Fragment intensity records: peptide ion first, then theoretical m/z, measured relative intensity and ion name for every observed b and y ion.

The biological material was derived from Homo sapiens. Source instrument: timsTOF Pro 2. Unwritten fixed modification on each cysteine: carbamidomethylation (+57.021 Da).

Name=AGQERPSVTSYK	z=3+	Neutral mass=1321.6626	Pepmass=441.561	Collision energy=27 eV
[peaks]
310.176 [687] "y2+"
397.208 [444] "y3+"
469.259 [556] "y8++"
498.256 [556] "y4+"
533.780 [667] "y9++"
597.324 [303] "y5+"
597.809 [717] "y10++"
626.320 [1000] "y11++"
726.353 [434] "b7+"
781.409 [212] "y7+"
//

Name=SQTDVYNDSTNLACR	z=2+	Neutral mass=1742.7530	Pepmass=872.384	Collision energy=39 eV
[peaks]
216.098 [745] "b2+"
406.187 [766] "y3+"
432.173 [1000] "b4+"
531.241 [234] "b5+"
633.314 [234] "y5+"
694.304 [234] "b6+"
821.393 [596] "y7+"
936.420 [213] "y8+"
1050.463 [894] "y9+"
1213.527 [213] "y10+"
1427.622 [532] "y12+"
//

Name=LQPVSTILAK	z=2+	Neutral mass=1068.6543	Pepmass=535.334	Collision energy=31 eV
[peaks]
242.150 [144] "b2+"
331.234 [181] "y3+"
339.203 [27] "b3+"
444.318 [25] "y4+"
545.366 [119] "y5+"
632.398 [144] "y6+"
731.466 [211] "y7+"
828.519 [1000] "y8+"
//

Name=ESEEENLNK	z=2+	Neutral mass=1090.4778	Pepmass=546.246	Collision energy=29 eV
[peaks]
217.082 [200] "b2+"
261.156 [1000] "y2+"
346.124 [98] "b3+"
374.240 [425] "y3+"
475.167 [90] "b4+"
488.283 [645] "y4+"
604.210 [102] "b5+"
617.325 [829] "y5+"
718.253 [188] "b6+"
746.368 [649] "y6+"
831.337 [45] "b7+"
875.411 [433] "y7+"
962.443 [233] "y8+"
//

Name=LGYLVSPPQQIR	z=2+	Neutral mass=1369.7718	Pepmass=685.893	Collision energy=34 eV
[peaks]
288.203 [227] "y2+"
334.176 [729] "b3+"
416.262 [222] "y3+"
447.260 [487] "b4+"
544.320 [65] "y4+"
546.329 [762] "b5+"
633.361 [319] "b6+"
641.373 [270] "y5+"
730.413 [135] "b7+"
738.426 [1000] "y6+"
825.458 [865] "y7+"
827.466 [357] "b8+"
924.526 [357] "y8+"
1037.610 [59] "y9+"
//

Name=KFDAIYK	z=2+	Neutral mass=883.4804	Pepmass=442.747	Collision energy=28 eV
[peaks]
276.171 [343] "b2+"
310.176 [1000] "y2+"
423.260 [306] "y3+"
462.235 [463] "b4+"
494.297 [157] "y4+"
575.319 [582] "b5+"
609.324 [522] "y5+"
738.382 [75] "b6+"
756.393 [537] "y6+"
//

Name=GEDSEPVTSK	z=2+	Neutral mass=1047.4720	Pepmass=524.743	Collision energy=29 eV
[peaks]
234.145 [236] "y2+"
302.098 [98] "b3+"
335.193 [293] "y3+"
389.130 [276] "b4+"
434.261 [333] "y4+"
518.173 [164] "b5+"
531.314 [1000] "y5+"
660.356 [604] "y6+"
747.388 [431] "y7+"
862.415 [556] "y8+"
//

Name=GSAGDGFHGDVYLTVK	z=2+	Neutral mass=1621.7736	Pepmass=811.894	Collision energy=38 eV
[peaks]
246.181 [758] "y2+"
347.229 [1000] "y3+"
388.146 [470] "b5+"
445.168 [485] "b6+"
460.313 [364] "y4+"
592.236 [424] "b7+"
623.376 [151] "y5+"
722.445 [879] "y6+"
729.295 [167] "b8+"
786.317 [727] "b9+"
894.493 [894] "y8+"
901.344 [394] "b10+"
1000.412 [364] "b11+"
1031.552 [182] "y9+"
1163.475 [182] "b12+"
1276.559 [167] "b13+"
//